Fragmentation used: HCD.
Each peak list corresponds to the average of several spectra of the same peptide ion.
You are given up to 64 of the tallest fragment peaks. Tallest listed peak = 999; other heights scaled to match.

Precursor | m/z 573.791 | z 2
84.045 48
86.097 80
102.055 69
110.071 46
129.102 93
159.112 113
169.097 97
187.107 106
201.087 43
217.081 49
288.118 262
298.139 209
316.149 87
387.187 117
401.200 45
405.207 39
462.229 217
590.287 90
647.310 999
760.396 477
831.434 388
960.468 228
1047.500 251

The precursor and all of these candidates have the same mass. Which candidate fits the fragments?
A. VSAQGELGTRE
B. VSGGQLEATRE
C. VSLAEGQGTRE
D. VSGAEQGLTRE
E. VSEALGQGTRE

Chosen: E (VSEALGQGTRE). Number of matched b and y ions: 5 for A, 4 for B, 7 for C, 4 for D and 11 for E.

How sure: 99%
Ions assigned:
y3: 405.207
y4: 462.229
y5: 590.287
y6: 647.310
y7: 760.396
y8: 831.434
y9: 960.468
y10: 1047.500
b2: 187.107
b3: 316.149
b4: 387.187
b2-H2O: 169.097
b3-H2O: 298.139
a2: 159.112
internal EA: 201.087
internal SE: 217.081
internal SEA: 288.118
internal SEAL: 401.200
imm E-H2O: 84.045
imm L/I: 86.097
imm E: 102.055